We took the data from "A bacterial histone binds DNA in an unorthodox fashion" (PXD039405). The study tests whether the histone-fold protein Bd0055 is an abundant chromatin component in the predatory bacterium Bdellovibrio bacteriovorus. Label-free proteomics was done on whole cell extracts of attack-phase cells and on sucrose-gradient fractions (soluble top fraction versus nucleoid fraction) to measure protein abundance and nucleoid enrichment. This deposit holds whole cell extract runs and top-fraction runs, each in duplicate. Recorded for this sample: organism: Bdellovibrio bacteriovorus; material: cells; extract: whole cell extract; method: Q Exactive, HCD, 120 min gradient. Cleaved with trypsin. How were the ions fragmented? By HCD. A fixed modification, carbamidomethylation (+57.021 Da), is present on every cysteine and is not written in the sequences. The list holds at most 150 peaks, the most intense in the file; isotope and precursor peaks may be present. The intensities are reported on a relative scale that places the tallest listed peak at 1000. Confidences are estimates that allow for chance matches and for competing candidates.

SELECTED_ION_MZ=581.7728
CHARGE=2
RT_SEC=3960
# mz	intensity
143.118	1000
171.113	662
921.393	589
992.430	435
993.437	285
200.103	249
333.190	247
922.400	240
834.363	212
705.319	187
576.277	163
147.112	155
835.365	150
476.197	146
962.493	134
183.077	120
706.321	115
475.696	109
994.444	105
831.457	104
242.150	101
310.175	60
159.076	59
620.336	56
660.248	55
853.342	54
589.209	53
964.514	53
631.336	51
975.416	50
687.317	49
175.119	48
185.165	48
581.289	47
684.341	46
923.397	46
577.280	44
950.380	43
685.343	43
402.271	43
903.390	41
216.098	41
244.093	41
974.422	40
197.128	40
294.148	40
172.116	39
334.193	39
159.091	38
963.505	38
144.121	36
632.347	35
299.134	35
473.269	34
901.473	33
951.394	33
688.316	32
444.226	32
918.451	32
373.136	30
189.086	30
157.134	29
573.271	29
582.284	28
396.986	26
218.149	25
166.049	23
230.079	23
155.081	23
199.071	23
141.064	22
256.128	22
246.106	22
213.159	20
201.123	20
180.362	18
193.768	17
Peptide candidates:
  GLASEENEWK: 99%
Molecular formula: C50H75N13O19 | Error: +0.7 ppm | Share of listed intensity explained: 68% | Backbone bonds with an ion: 7 of 9 | Protein's organism: Bdellovibrio bacteriovorus
Assignments: 147.112: y1, 333.190: y2, 576.277: y4, 705.319: y5, 834.363: y6, 921.393: y7, 992.430: y8, 171.113: b2, 242.150: b3, 444.226: y3-H2O, 903.390: y7-H2O, 974.422: y8-H2O, 143.118: a2, 141.064: int AS-H2O, 159.076: int AS, 216.098: int EN-CO, 244.093: int EN, 373.136: int EEN, 159.091: Imm-W, 144.121: a2 M+1, 172.116: b2 M+1, 334.193: y2 M+1, 577.280: y4 M+1, 706.321: y5 M+1, 835.365: y6 M+1, 922.400: y7 M+1, 923.397: y7 M+2, 993.437: y8 M+1, 994.444: y8 M+2